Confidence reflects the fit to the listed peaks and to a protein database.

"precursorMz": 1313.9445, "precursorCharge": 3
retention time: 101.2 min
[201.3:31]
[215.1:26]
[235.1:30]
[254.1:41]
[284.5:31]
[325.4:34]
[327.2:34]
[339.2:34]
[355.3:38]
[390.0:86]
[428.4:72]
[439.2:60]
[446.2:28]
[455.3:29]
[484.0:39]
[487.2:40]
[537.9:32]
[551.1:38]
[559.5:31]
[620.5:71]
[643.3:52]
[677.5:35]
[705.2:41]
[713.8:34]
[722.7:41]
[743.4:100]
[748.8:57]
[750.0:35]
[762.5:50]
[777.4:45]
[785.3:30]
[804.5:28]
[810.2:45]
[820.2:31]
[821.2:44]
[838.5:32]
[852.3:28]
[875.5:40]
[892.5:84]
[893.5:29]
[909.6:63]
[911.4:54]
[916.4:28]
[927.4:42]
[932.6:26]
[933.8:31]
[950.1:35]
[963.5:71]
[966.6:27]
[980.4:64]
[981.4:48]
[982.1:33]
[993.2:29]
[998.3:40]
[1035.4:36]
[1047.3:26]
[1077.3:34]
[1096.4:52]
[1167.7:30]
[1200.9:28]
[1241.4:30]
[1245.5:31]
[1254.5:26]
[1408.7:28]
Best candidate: QTAVTHTVAAPSSMGSNFSSIPSSAPSSGVADS(ph)PQQSQR
Probability correct: 90%
Competing matches: none
Modified residues: phosphorylation on S33 | Chemical formula: C159H256N49O64PS | Source protein: DNA ligase 1 (CDC9, P04819) | Position in protein: 87-125 | Taxon: Saccharomyces cerevisiae | Neutral mass: 3938.812 Da
Annotated peaks:
[201.3:31] (unknown)
[215.1:26] (unknown)
[235.1:30] (unknown)
[254.1:41] (unknown)
[284.5:31] (unknown)
[325.4:34] (unknown)
[327.2:34] (unknown)
[339.2:34] (unknown)
[355.3:38] (unknown)
[390.0:86] (unknown)
[428.4:72] (unknown)
[439.2:60] (unknown)
[446.2:28] (b9-18(2+))
[455.3:29] (b9(2+))
[484.0:39] (unknown)
[487.2:40] (unknown)
[537.9:32] (unknown)
[551.1:38] (unknown)
[559.5:31] (unknown)
[620.5:71] (unknown)
[643.3:52] (unknown)
[677.5:35] (unknown)
[705.2:41] (unknown)
[713.8:34] (unknown)
[722.7:41] (unknown)
[743.4:100] (y6)
[748.8:57] (unknown)
[750.0:35] (unknown)
[762.5:50] (y14(2+))
[777.4:45] (unknown)
[785.3:30] (unknown)
[804.5:28] (unknown)
[810.2:45] (unknown)
[820.2:31] (unknown)
[821.2:44] (unknown)
[838.5:32] (b8)
[852.3:28] (unknown)
[875.5:40] (unknown)
[892.5:84] (unknown)
[893.5:29] (unknown)
[909.6:63] (unknown)
[911.4:54] (unknown)
[916.4:28] (unknown)
[927.4:42] (y8-98)
[932.6:26] (unknown)
[933.8:31] (unknown)
[950.1:35] (unknown)
[963.5:71] (unknown)
[966.6:27] (unknown)
[980.4:64] (b10)
[981.4:48] (unknown)
[982.1:33] (unknown)
[993.2:29] (unknown)
[998.3:40] (unknown)
[1035.4:36] (unknown)
[1047.3:26] (unknown)
[1077.3:34] (unknown)
[1096.4:52] (y9)
[1167.7:30] (unknown)
[1200.9:28] (unknown)
[1241.4:30] (unknown)
[1245.5:31] (unknown)
[1254.5:26] (unknown)
[1408.7:28] (unknown)

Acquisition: The sample was sourced from Saccharomyces cerevisiae. Enzyme used for proteolysis: trypsin. The peptides were measured on Orbitrap Fusion Lumos. Low-resolution MS/MS; allow 0.5 m/z on fragment masses.